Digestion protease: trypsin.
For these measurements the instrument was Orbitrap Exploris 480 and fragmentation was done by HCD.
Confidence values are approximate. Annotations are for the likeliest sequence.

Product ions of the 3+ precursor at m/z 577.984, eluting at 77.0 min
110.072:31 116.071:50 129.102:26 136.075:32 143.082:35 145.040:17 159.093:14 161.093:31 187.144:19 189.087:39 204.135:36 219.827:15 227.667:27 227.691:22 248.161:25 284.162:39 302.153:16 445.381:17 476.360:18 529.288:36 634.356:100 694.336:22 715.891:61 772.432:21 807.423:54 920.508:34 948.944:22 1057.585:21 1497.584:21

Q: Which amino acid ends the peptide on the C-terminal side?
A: K, lysine.

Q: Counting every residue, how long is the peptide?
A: Residue count: 15.

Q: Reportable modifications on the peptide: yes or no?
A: The answer is no.

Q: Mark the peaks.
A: 110.072 H immonium | 129.102 y1-H2O | 136.075 Y immonium | 161.093 a2 | 189.087 b2 | 204.135 y2 | 284.162 b3-H2O | 529.288 y9 2+ | 634.356 y11 2+ | 694.336 y6 | 715.891 y12 2+ | 772.432 y13 2+ | 807.423 y7 | 920.508 y8

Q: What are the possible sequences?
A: {"STLYPLHILFVEDGK": 0.99}

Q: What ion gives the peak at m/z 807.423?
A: The peak at m/z 807.423 is y7: the last 7 residues (LFVEDGK), charge 1+.

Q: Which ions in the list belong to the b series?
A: b2.

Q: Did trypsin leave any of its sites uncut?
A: No.

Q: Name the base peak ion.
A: The identity of the m/z 634.356 peak is y11 2+: the last 11 residues (PLHILFVEDGK), charge 2+.